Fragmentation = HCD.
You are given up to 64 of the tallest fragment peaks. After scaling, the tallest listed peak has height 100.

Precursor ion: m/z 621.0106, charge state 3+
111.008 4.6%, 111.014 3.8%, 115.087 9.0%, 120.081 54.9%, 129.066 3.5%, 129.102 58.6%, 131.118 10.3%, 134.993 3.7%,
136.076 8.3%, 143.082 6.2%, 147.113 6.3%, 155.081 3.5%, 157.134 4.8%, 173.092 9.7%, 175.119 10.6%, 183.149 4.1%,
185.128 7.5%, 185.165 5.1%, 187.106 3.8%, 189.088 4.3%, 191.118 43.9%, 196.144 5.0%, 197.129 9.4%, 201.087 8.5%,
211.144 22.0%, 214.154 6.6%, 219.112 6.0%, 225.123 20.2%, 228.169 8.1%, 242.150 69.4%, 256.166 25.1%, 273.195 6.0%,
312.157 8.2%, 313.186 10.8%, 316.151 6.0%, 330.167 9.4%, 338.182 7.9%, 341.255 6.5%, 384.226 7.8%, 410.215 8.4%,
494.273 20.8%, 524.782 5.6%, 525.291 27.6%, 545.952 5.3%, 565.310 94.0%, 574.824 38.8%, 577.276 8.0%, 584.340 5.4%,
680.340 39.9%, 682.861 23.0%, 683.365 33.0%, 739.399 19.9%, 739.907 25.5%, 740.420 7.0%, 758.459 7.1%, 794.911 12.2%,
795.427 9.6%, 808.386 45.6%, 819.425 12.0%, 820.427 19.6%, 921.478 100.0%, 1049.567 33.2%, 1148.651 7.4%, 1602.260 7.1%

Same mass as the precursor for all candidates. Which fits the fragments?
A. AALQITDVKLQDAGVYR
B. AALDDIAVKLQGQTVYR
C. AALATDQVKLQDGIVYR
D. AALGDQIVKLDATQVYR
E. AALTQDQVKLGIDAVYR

Candidate A, AALQITDVKLQDAGVYR. b and y ions matched: 15 for A, 4 for B, 4 for C, 6 for D and 5 for E.

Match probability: 0.99
Annotation: 175.119 is y1+ +R, 338.182 is y2+ +Y, 494.273 is y4+ +GV, 565.310 is y5+ +A, 680.340 is y6+ +D, 921.478 is y8+ +LQ, 1049.567 is y9+ +K, 525.291 is y9++, 1148.651 is y10+ +V, 574.824 is y10++, 682.861 is y12++ +TD, 739.399 is y13++ +I, 143.082 is b2+ +AA, 256.166 is b3+ +L, 384.226 is b4+ +Q, 794.911 is y14-NH3++, 795.427 is b8-NH3+, 115.087 is a2+, 228.169 is a3+, 129.066 is int AG, 157.134 is int AL-CO, 185.128 is int AL, 214.154 is int LQ-CO, 242.150 is int LQ, 312.157 is int ITD-H2O, 313.186 is int ALQ, 316.151 is int TDV, 330.167 is int ITD, 341.255 is int VKL, 136.076 is imm Y, 683.365 is y12++ isotope, 739.907 is y13++ isotope